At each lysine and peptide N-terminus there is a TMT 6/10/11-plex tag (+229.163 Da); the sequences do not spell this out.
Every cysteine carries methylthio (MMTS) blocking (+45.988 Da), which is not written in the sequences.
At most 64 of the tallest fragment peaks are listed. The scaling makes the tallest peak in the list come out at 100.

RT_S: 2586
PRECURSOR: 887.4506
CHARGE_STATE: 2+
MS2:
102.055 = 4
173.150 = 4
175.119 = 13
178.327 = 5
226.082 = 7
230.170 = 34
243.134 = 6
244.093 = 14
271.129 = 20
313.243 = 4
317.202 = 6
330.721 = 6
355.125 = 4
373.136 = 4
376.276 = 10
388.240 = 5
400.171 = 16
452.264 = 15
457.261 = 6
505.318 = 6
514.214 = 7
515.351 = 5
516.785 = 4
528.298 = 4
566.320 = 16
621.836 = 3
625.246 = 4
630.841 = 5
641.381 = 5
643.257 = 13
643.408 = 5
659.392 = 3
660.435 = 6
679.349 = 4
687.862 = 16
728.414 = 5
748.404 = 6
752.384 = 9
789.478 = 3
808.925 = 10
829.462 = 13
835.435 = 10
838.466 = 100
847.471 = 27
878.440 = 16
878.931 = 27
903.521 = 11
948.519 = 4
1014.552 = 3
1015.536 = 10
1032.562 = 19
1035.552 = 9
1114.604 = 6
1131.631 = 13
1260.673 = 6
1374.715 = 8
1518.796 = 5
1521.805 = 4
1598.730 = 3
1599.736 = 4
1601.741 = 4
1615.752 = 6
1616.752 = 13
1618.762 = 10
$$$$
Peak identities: 376.28: y1 +K | 505.32: y2 +E | 748.40: y5 +GGE | 835.44: y6 +S | 948.52: y7 +I | 1035.55: y8 +S | 317.20: b1 +S | 388.24: b2 +A | 457.26: b3-H3PO4 | 528.30: b4-H3PO4 | 641.38: b5-H3PO4 | 728.41: b6-H3PO4 | 838.47: prec-H3PO4²⁺ | 226.08: GGE-H2O internal | 244.09: GGE internal | 373.14: GGEE internal | 102.06: E immonium | 230.17: intact tag
Candidate peptides:
- SAS[Phospho]ALSISGGEEK - high, 90%
Modifications: phosphorylation on S3 | Chemical formula: C66[13C]8H127N16[15N]2O29P | Theoretical neutral mass: 1772.8963 Da | Explained intensity: 37% | Observed mass: 1772.887 Da | Order not fixed by the main ion series: S3-L5, G9-E11

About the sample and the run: Source species: Mus musculus. The sample: strain: C57BL/6J; material: quadriceps muscle; extract: TiO2 phosphopeptide enrichment (acetyl-lysine flow-through); sex: male; mixed groups: young, aged, aged + Corylin, pooled reference. Enzymatic digestion was performed using trypsin. MS/MS acquired on Orbitrap Fusion Lumos.